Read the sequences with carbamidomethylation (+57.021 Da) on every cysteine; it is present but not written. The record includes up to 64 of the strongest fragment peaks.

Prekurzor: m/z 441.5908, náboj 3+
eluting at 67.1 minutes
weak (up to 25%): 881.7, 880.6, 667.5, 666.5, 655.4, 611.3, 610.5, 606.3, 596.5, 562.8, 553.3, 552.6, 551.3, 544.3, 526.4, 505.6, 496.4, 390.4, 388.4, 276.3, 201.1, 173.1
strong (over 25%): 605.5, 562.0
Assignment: ISLETIDYIKK (tentative, 50%); else ISLETIDYLKK (tentative, 50%)
Neutral mass: 1321.751 Da
Peak annotations under the best match: 173.1 a2, 201.1 b2, 496.4 y8-H2O++, 505.6 y8++, 544.3 b5, 562.0 y9++, 596.5 y10-H2O++, 605.5 y10++, 666.5 y5, 667.5 y5 isotope, 880.6 y7

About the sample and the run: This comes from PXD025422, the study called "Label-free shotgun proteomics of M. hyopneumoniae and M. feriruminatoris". Species in the dataset: Mesomycoplasma hyopneumoniae 232 and Mycoplasma feriruminatoris. Recorded for this sample: strain: 232; material: cells; medium: Hayflick medium without glucose with 0.5% sodium pyruvate; time: 48 h growth. Protease used: trypsin. MS instrument: LTQ Orbitrap Velos | fragmentation: CID. Fragment masses are of low resolution, good to about 0.5 m/z.